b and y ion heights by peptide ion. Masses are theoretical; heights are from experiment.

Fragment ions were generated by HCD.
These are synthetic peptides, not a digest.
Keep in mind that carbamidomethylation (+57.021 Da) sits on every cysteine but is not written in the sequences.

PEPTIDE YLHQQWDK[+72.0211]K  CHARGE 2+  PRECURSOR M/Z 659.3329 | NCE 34
147.113(387) (y1)
277.155(29) (b2)
347.229(999) (y2)
414.214(411) (b3)
462.256(171) (y3)
521.259(800) (y7(2+))
542.272(131) (b4)
577.801(113) (y8(2+))
648.335(212) (y4)
670.331(124) (b5)
776.394(169) (y5)
856.410(36) (b6)
904.452(346) (y6)
971.437(200) (b7)
1041.511(422) (y7)

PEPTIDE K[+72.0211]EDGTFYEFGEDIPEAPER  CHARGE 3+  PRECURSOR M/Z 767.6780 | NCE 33
175.119(291) (y1)
330.166(82) (b2)
349.677(235) (y6(2+))
401.214(73) (y3)
472.251(281) (y4)
601.294(65) (y5)
698.347(999) (y6)
811.431(68) (y7)
926.458(141) (y8)
1042.436(136) (b8)
1050.955(77) (y18(2+))
1112.522(58) (y10)
1490.596(143) (b12)

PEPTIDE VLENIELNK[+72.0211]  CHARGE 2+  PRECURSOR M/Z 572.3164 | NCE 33
213.160(30) (b2)
219.134(10) (y1)
333.177(506) (y2)
342.202(82) (b3)
456.245(569) (b4)
569.329(82) (b5)
575.304(976) (y4)
688.388(999) (y5)
698.372(55) (b6)
811.456(43) (b7)
925.499(16) (b8)

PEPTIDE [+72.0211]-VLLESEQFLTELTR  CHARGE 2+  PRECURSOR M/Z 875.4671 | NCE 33
175.119(628) (y1)
276.167(391) (y2)
389.251(319) (y3)
518.293(233) (y4)
619.341(588) (y5)
732.425(678) (y6)
879.493(999) (y7)
1007.552(887) (y8)
1136.595(73) (y9)
1223.627(171) (y10)
1352.669(90) (y11)
1465.753(96) (y12)

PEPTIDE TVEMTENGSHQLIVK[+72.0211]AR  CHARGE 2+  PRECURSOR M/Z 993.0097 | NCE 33
175.119(999) (y1)
201.123(985) (b2)
246.156(369) (y2)
330.166(947) (b3)
446.272(991) (y3)
461.206(148) (b4)
518.817(263) (y8(2+))
545.341(864) (y4)
658.425(562) (y5)
762.910(324) (y13(2+))
771.509(764) (y6)
828.430(381) (y14(2+))
892.952(194) (y15(2+))
899.567(721) (y7)
1036.626(782) (y8)
1123.658(412) (y9)
1180.680(818) (y10)
1214.511(229) (b11)
1294.723(579) (y11)
1327.595(152) (b12)
1423.765(633) (y12)
1440.679(210) (b13)
1524.813(470) (y13)
1655.853(198) (y14)
1784.896(187) (y15)

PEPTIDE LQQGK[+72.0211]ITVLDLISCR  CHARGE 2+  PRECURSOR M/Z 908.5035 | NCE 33
175.119(999) (y1)
242.150(281) (b2)
741.432(102) (b13(2+))
787.932(165) (y13(2+))

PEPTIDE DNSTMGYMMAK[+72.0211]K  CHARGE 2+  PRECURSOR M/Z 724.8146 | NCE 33
147.113(294) (y1)
230.077(619) (b2)
317.109(103) (b3)
347.229(612) (y2)
418.157(25) (b4)
418.266(435) (y3)
549.307(378) (y4)
680.347(429) (y5)
769.282(21) (b7)
843.410(225) (y6)
900.432(999) (y7)
1031.472(484) (y8)
1132.520(258) (y9)
1219.552(154) (y10)

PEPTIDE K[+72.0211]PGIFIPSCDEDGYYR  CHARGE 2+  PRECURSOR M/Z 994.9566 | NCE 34
175.119(999) (y1)
298.176(707) (b2)
338.182(119) (y2)
355.198(825) (b3)
468.282(274) (b4)
558.267(947) (y4)
802.337(323) (y6)

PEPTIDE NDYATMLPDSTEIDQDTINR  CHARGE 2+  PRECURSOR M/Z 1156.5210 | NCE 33
175.119(138) (y1)
230.077(102) (b2)
393.140(258) (b3)
503.294(187) (y4)
565.225(100) (b5)
696.266(71) (b6)
746.379(259) (y6)
974.490(83) (y8)
1291.612(159) (y11)
1503.692(999) (y13)
1616.776(236) (y14)

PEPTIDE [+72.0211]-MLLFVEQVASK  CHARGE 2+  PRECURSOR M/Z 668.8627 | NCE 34
147.113(83) (y1)
204.069(172) (b1)
234.145(159) (y2)
305.182(207) (y3)
317.153(999) (b2)
331.179(28) (y6(2+))
404.250(178) (y4)
430.237(466) (b3)
532.309(133) (y5)
577.305(122) (b4)
661.352(289) (y6)
676.374(21) (b5)
760.420(383) (y7)
907.488(603) (y8)
1020.572(165) (y9)

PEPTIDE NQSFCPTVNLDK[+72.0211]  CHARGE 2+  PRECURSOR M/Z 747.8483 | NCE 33
243.109(756) (b2)
330.141(174) (b3)
334.161(267) (y2)
447.245(87) (y3)
561.288(422) (y4)
660.356(146) (y5)
761.404(76) (y6)
858.457(999) (y7)

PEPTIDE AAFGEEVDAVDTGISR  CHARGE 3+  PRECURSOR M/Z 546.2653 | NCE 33
143.081(175) (b2)
175.119(437) (y1)
262.151(139) (y2)
267.156(37) (y5(2+))
375.235(137) (y3)
432.257(530) (y4)
476.214(82) (b5)
533.304(498) (y5)
605.257(80) (b6)
648.331(999) (y6)
704.325(69) (b7)
747.400(181) (y7)
818.437(105) (y8)
819.352(126) (b8)
890.389(73) (b9)
933.464(171) (y9)

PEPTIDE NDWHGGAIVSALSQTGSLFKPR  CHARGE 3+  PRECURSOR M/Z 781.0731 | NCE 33
175.119(236) (y1)
230.077(87) (b2)
272.172(286) (y2)
400.267(161) (y3)
416.156(87) (b3)
426.193(94) (b8(2+))
453.264(101) (y8(2+))
519.244(166) (b10(2+))
547.335(323) (y4)
553.215(125) (b4)
554.762(110) (b11(2+))
560.809(108) (y10(2+))
617.351(103) (y11(2+))
660.419(148) (y5)
667.258(76) (b6)
738.295(304) (b7)
747.451(105) (y6)
804.473(849) (y7)
851.379(525) (b8)
895.002(161) (y18(2+))
905.520(909) (y8)
950.448(294) (b9)
963.531(72) (y19(2+))
1033.579(462) (y9)
1037.480(126) (b10)
1108.517(478) (b11)
1120.611(999) (y10)
1221.601(159) (b12)
1233.695(267) (y11)
1304.732(124) (y12)
1391.764(144) (y13)
1490.833(134) (y14)

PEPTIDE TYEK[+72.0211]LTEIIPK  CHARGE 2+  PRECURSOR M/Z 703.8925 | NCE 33
147.113(189) (y1)
244.166(999) (y2)
265.118(250) (b2)
300.192(7) (y5(2+))
357.250(158) (y3)
394.161(63) (b3)
470.334(52) (y4)
507.316(16) (y8(2+))
571.837(10) (y9(2+))
594.277(86) (b4)
599.376(53) (y5)
700.424(175) (y6)
707.361(41) (b5)
813.508(179) (y7)
937.451(26) (b7)
1013.624(113) (y8)
1050.535(23) (b8)
1142.667(163) (y9)
1305.730(13) (y10)